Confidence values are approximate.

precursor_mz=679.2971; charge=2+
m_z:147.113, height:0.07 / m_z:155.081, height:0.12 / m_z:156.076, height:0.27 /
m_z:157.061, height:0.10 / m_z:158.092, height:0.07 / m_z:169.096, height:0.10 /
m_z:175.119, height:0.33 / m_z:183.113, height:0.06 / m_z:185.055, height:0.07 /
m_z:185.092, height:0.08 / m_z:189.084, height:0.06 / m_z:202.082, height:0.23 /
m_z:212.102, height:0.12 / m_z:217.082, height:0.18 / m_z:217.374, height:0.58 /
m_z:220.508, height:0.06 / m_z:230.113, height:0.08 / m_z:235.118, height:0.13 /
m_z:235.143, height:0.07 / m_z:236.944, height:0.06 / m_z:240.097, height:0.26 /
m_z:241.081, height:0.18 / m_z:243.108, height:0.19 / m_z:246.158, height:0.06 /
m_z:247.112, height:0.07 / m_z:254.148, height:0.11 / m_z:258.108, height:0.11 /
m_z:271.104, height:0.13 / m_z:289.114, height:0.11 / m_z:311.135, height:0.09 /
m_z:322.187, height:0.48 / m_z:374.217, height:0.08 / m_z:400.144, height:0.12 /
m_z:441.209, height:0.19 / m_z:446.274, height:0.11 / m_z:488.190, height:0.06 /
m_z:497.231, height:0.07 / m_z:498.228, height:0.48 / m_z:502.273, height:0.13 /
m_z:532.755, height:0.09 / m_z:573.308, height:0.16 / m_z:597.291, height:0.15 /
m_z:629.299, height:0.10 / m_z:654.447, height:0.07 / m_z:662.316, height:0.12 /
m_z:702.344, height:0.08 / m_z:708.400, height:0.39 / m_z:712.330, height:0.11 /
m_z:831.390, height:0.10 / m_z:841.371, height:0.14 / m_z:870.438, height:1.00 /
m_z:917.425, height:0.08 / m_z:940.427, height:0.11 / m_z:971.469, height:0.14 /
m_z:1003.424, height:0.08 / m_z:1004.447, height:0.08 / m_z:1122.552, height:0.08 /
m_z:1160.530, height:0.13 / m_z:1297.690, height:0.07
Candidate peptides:
- SNSEVEDVGPTSH | 99%
Mods: none
Chemical formula: C54H84N16O25
Error: +0.2 ppm
Intensity explained: 26%
From protein: Probable ATP-dependent RNA helicase DDX10 (DDX10, Q13206)
Position in protein: 829-841
Measured neutral mass: 1356.580 Da
Cleavage: one end was not made by the enzyme
Identified fragments:
| m/z | ion |
|---|---|
| 156.076 | y1 |
| 243.108 | y2 |
| 441.209 | y4 |
| 498.228 | y5 |
| 597.291 | y6 |
| 712.330 | y7 |
| 841.371 | y8 |
| 940.427 | y9 |
| 202.082 | b2 |
| 289.114 | b3 |
| 185.055 | b2-NH3 |
| 271.104 | b3-H2O |
| 400.144 | b4-H2O |
| 254.148 | int VGP |

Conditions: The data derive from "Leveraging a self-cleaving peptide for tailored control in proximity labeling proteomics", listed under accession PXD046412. Sample origin: Homo sapiens. Experimental condition: material: cells; extract: streptavidin pull-down of biotinylated proteins. The protease used was trypsin. The data come from Q Exactive HF. These are deconvoluted peaks, so an ion of higher charge, the precursor included, can appear at its 1+ m/z.